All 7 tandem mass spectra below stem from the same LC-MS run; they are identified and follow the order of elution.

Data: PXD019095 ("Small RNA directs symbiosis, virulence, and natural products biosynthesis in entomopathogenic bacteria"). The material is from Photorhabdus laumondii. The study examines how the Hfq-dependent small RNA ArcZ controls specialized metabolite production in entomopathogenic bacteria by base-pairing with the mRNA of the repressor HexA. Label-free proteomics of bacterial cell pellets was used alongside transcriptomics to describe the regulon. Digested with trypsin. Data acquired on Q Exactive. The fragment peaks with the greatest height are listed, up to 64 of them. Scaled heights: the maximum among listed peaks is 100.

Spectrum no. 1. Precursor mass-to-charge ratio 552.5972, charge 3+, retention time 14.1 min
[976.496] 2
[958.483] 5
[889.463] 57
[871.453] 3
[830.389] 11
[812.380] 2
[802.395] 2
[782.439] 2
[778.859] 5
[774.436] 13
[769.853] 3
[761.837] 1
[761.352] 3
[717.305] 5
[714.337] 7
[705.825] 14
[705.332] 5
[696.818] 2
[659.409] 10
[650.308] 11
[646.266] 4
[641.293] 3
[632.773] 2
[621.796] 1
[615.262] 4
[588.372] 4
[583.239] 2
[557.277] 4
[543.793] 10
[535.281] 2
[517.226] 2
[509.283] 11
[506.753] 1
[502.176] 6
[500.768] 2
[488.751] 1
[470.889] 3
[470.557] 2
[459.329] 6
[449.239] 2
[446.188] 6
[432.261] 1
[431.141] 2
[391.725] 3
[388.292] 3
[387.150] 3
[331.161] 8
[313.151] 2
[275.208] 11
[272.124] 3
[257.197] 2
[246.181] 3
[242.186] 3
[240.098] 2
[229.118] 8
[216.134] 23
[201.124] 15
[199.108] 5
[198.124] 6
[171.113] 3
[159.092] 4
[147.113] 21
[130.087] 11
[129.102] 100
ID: VEQGETDDGRHWVK - 0.99
Precursor mass error: -0.1 ppm
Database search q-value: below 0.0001
Protein's organism: Photorhabdus laumondii
Peaks accounted for: 147.113: y1 +K, 246.181: y2 +V, 432.261: y3 +W, 782.439: y6 +GRH, 391.725: y6 2+, 449.239: y7 2+ +D, 506.753: y8 2+ +D, 557.277: y9 2+ +T, 621.796: y10 2+ +E, 650.308: y11 2+ +G, 714.337: y12 2+ +Q, 778.859: y13 2+ +E, 229.118: b2 +VE, 129.102: y1-H2O, 130.087: y1-NH3, 705.332: y12-H2O 2+, 769.853: y13-H2O 2+, 201.124: a2, 159.092: imm. W

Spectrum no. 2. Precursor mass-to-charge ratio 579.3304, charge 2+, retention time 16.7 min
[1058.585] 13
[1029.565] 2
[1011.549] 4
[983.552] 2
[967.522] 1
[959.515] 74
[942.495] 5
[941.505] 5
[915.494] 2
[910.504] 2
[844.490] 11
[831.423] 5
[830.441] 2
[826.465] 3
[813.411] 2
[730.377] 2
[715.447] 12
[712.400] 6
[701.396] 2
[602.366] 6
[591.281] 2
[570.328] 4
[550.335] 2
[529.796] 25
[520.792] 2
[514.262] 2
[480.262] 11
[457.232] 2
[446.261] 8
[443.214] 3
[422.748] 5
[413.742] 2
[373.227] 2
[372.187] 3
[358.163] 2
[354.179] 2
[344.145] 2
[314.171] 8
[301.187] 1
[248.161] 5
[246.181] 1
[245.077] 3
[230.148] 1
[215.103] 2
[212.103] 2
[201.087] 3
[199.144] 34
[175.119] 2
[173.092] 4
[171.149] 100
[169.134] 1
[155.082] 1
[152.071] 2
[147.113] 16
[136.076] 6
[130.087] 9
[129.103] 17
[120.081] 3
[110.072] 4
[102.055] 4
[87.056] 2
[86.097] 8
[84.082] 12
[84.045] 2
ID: VVDELRPTTK - 0.99
Precursor mass error: +0.9 ppm
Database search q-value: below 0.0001
Protein's organism: Photorhabdus laumondii
Peaks accounted for: 147.113: y1 +K, 248.161: y2 +T, 446.261: y4 +PT, 602.366: y5 +R, 715.447: y6 +L, 844.490: y7 +E, 422.748: y7 2+, 959.515: y8 +D, 480.262: y8 2+, 1058.585: y9 +V, 529.796: y9 2+, 199.144: b2 +VV, 314.171: b3 +D, 443.214: b4 +E, 712.400: b6 +LR, 910.504: b8 +PT, 1011.549: b9 +T, 129.103: y1-H2O, 130.087: y1-NH3, 230.148: y2-H2O, 413.742: y7-H2O 2+, 941.505: y8-H2O, 942.495: y8-NH3, 520.792: y9-H2O 2+, 171.149: a2, 983.552: a9, 570.328: parent-H2O 2+, 215.103: internal VD, 245.077: internal DE, 344.145: internal VDE, 358.163: internal DEL, 457.232: internal VDEL, 514.262: internal DELR, 84.045: imm. E-H2O, 84.082: imm. K-NH3, 86.097: imm. L/I, 102.055: imm. E

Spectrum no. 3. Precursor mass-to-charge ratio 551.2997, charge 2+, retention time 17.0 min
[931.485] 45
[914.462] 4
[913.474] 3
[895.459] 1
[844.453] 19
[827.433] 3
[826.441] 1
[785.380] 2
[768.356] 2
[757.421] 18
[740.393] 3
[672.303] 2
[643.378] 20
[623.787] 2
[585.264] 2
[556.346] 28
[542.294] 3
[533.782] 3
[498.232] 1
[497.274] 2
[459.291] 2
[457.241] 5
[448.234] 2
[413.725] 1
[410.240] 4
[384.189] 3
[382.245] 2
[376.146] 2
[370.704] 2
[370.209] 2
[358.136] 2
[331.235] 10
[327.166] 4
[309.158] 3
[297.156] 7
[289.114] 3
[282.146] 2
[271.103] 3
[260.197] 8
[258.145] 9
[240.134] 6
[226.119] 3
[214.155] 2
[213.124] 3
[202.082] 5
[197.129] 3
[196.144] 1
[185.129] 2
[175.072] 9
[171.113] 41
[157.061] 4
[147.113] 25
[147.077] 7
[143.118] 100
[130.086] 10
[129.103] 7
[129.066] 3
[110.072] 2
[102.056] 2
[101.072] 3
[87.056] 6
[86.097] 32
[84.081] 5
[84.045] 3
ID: GLSSNSPQAIK - 0.99
Precursor mass error: +2.0 ppm
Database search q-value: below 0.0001
Protein's organism: Photorhabdus laumondii
Peaks accounted for: 147.113: y1 +K, 260.197: y2 +I, 331.235: y3 +A, 459.291: y4 +Q, 556.346: y5 +P, 643.378: y6 +S, 757.421: y7 +N, 844.453: y8 +S, 931.485: y9 +S, 171.113: b2 +GL, 258.145: b3 +S, 129.103: y1-H2O, 130.086: y1-NH3, 740.393: y7-NH3, 370.209: y7-H2O 2+, 370.704: y7-NH3 2+, 826.441: y8-H2O, 827.433: y8-NH3, 413.725: y8-H2O 2+, 913.474: y9-H2O, 914.462: y9-NH3, 457.241: y9-H2O 2+, 240.134: b3-H2O, 327.166: b4-H2O, 143.118: a2, 542.294: parent-H2O 2+, 147.077: internal SS-CO, 157.061: internal SS-H2O, 175.072: internal SS, 185.129: internal AI, 202.082: internal SN, 226.119: internal PQ, 271.103: internal SSN-H2O, 289.114: internal SSN, 297.156: internal PQA, 376.146: internal SSNS, 384.189: internal SPQA, 410.240: internal PQAI, 84.045: imm. Q-NH3, 84.081: imm. K-NH3, 86.097: imm. L/I, 87.056: imm. N, 101.072: imm. Q

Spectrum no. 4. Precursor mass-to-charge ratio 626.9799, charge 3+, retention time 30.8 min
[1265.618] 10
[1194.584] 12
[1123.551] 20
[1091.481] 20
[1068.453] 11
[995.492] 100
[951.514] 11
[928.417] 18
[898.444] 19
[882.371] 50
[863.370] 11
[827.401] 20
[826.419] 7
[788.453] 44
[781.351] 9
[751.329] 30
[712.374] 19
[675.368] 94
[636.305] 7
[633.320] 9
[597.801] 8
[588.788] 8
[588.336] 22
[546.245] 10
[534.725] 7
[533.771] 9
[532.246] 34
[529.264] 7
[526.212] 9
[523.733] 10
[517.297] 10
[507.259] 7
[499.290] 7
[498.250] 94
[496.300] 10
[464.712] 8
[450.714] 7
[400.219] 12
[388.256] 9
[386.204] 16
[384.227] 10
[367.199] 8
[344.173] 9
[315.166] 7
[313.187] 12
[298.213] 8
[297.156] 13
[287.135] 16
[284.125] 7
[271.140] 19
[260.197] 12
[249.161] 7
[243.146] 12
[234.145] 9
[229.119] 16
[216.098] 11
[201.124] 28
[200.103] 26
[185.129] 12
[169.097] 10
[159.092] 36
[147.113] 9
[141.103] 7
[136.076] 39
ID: VEGHKDDFYLSAEQLK - 0.99
Precursor mass error: +1.0 ppm
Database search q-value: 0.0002
Protein's organism: Photorhabdus laumondii
Peaks accounted for: 147.113: y1 +K, 260.197: y2 +L, 388.256: y3 +Q, 517.297: y4 +E, 588.336: y5 +A, 675.368: y6 +S, 788.453: y7 +L, 951.514: y8 +Y, 229.119: b2 +VE, 781.351: b7, 928.417: b8 +F, 464.712: b8 2+, 1091.481: b9 +Y, 546.245: b9 2+, 499.290: y4-H2O, 201.124: a2, 136.076: imm. Y
Probably mixed in: VSQALIAAGAPADSEAHIR (3+), giving 315.166: b3, 386.204: b4, 496.300: y4, 712.374: y6, 827.401: y7, 898.444: y8, 995.492: y9, 1123.551: y11, 1194.584: y12, 1265.618: y13

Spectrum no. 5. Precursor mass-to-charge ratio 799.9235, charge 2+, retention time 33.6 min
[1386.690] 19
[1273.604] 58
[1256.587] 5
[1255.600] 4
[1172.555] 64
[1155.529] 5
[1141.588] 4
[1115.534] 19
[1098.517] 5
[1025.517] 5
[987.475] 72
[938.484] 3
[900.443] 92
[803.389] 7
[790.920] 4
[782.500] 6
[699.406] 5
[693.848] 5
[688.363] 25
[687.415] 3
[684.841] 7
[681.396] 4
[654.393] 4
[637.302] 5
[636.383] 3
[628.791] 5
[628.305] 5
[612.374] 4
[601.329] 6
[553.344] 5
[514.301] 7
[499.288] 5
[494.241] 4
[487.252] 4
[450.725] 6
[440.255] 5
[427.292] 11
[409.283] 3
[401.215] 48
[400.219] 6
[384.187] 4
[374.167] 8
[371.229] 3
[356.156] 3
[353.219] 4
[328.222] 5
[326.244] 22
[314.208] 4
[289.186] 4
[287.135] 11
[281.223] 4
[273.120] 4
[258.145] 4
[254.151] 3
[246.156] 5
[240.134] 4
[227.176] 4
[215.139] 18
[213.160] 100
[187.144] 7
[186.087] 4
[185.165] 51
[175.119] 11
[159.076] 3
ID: VLLTGQSPDSSLPER - 0.99
Precursor mass error: +0.8 ppm
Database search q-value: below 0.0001
Protein's organism: Photorhabdus laumondii
Peaks accounted for: 175.119: y1 +R, 401.215: y3 +PE, 514.301: y4 +L, 601.329: y5 +S, 688.363: y6 +S, 803.389: y7 +D, 900.443: y8 +P, 450.725: y8 2+, 987.475: y9 +S, 494.241: y9 2+, 1115.534: y10 +Q, 1172.555: y11 +G, 1273.604: y12 +T, 637.302: y12 2+, 1386.690: y13 +L, 693.848: y13 2+, 213.160: b2 +VL, 326.244: b3 +L, 427.292: b4 +T, 612.374: b6 +GQ, 699.406: b7 +S, 287.135: y2-NH3, 384.187: y3-NH3, 1098.517: y10-NH3, 1155.529: y11-NH3, 1255.600: y12-H2O, 1256.587: y12-NH3, 628.305: y12-H2O 2+, 628.791: y12-NH3 2+, 684.841: y13-H2O 2+, 409.283: b4-H2O, 681.396: b7-H2O, 185.165: a2, 790.920: parent-H2O 2+, 159.076: internal TG, 186.087: internal GQ, 187.144: internal LT-CO, 215.139: internal LT, 227.176: internal LL, 273.120: internal GQS, 328.222: internal LLT, 374.167: internal TGQS, 400.219: internal LTGQ

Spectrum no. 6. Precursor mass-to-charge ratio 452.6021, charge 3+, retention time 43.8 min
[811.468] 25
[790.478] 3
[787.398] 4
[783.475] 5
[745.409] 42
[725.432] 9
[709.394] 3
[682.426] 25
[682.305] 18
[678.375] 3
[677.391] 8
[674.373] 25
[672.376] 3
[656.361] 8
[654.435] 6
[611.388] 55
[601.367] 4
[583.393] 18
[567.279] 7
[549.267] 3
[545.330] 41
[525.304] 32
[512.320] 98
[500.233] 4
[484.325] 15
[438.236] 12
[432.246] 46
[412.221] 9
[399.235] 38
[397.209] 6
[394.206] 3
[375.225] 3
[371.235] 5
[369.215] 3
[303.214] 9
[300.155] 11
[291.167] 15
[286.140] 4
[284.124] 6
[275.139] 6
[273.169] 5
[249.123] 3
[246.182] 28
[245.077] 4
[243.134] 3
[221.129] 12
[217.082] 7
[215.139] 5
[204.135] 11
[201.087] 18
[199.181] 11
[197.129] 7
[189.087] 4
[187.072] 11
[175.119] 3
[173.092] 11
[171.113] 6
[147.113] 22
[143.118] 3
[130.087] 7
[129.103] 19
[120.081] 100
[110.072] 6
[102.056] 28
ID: RLELVAEIGEVK - 0.99
Precursor mass error: +1.8 ppm
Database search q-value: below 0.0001
Protein's organism: Photorhabdus laumondii
Peaks accounted for: 147.113: y1 +K, 246.182: y2 +V, 375.225: y3 +E, 432.246: y4 +G, 545.330: y5 +I, 273.169: y5 2+, 674.373: y6 +E, 745.409: y7 +A, 399.235: b3 +RLE, 512.320: b4 +L, 611.388: b5 +V, 682.426: b6 +A, 811.468: b7 +E, 129.103: y1-H2O, 130.087: y1-NH3, 656.361: y6-H2O, 484.325: a4, 583.393: a5, 654.435: a6, 783.475: a7, 143.118: internal VA-CO, 171.113: internal VA, 173.092: internal AE-CO, 187.072: internal GE, 201.087: internal AE, 215.139: internal LE-CO, 243.134: internal LE, 286.140: internal GEV, 300.155: internal VAE, 102.056: imm. E
Probably mixed in: KPADLFDEFSGK (3+), giving 204.135: y2, 291.167: y3, 412.221: b4, 438.236: y4, 525.304: b5, 567.279: y5, 672.376: b6, 682.305: y6, 787.398: b7

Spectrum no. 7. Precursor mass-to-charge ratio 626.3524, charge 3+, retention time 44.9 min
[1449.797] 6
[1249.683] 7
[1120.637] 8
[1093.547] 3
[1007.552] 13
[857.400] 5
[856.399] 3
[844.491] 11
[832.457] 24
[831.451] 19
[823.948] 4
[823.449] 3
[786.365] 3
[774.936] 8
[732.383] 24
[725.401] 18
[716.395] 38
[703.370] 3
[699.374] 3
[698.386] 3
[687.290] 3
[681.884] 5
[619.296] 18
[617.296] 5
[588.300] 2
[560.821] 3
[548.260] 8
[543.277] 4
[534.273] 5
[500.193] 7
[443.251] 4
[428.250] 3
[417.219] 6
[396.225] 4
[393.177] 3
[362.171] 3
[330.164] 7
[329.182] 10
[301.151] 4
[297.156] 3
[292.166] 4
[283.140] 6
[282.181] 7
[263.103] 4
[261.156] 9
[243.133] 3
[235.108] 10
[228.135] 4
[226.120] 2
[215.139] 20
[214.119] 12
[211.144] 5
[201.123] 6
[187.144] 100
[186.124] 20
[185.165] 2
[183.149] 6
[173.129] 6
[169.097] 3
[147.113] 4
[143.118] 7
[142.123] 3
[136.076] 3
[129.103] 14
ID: TLNVSLELYKPGTSINK - 0.99
Precursor mass error: +2.6 ppm
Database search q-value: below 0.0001
Protein's organism: Photorhabdus laumondii
Peaks accounted for: 147.113: y1 +K, 261.156: y2 +N, 716.395: y7, 844.491: y8 +K, 1007.552: y9 +Y, 1120.637: y10 +L, 560.821: y10 2+, 1249.683: y11 +E, 681.884: y12 2+ +L, 1449.797: y13 +S, 725.401: y13 2+, 774.936: y14 2+ +V, 215.139: b2 +TL, 329.182: b3 +N, 428.250: b4 +V, 129.103: y1-H2O, 698.386: y7-H2O, 699.374: y7-NH3, 823.449: y15-NH3 2+, 187.144: a2, 173.129: internal SL-CO, 186.124: internal NV-CO, 201.123: internal SL, 214.119: internal NV, 228.135: internal LN, 243.133: internal LE, 283.140: internal NVS-H2O, 292.166: internal YK, 301.151: internal NVS, 330.164: internal SLE, 443.251: internal SLEL, 136.076: imm. Y, 823.948: y15-NH3 2+ 13C